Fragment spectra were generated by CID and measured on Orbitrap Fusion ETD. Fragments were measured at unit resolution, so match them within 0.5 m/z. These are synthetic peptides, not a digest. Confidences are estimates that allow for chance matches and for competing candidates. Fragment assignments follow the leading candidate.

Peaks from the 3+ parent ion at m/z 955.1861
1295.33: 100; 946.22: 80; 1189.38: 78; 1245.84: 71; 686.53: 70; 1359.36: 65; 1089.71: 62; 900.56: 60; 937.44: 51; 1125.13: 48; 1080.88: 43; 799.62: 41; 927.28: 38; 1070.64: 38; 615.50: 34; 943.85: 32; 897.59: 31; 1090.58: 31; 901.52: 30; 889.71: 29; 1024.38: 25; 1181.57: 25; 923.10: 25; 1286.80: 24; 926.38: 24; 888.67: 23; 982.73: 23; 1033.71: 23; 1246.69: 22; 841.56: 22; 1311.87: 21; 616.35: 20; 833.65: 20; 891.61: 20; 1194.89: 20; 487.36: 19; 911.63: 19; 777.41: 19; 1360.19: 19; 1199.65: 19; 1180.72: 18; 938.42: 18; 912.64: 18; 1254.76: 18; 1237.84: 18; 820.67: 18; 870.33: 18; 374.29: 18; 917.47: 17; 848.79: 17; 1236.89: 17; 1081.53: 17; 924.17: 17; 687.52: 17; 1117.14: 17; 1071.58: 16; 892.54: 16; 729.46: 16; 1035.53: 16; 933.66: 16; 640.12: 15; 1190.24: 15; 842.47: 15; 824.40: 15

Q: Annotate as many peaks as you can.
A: y3 +VQK = 374.29, y4 +L = 487.36, y5 +Q = 615.50, y6 +A = 686.53, y7 +L = 799.62, y8 +T = 900.56, y10 +GL = 1070.64, y11 +E = 1199.65, y18^2 = 1035.53, b11^2 = 640.12, b15^2 = 897.59, b16^2 +G = 926.38, b17^2 +L = 982.73, b19^2 +TL = 1089.71, b20^2 +A = 1125.13, b21^2 +Q = 1189.38, b22^2 +L = 1245.84, b23^2 +V = 1295.33, b24^2 +Q = 1359.36, b15-18^2 = 888.67, b19-18^2 = 1080.88, b22-18^2 = 1236.89, y6+i = 687.52, y8+i = 901.52, y10+i = 1071.58

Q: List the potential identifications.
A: QRDPLALIEELEQEEGLTLAQLVQK
Estimated probability: 99%
Close rivals: none close

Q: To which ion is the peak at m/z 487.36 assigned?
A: m/z 487.36 = y4; the last 4 residues (LVQK), charge 1+.

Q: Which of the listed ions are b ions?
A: b11, b15, b16, b17, b19, b20, b21, b22, b23 and b24.

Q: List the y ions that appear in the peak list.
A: y3, y4, y5, y6, y7, y8, y10, y11 and y18.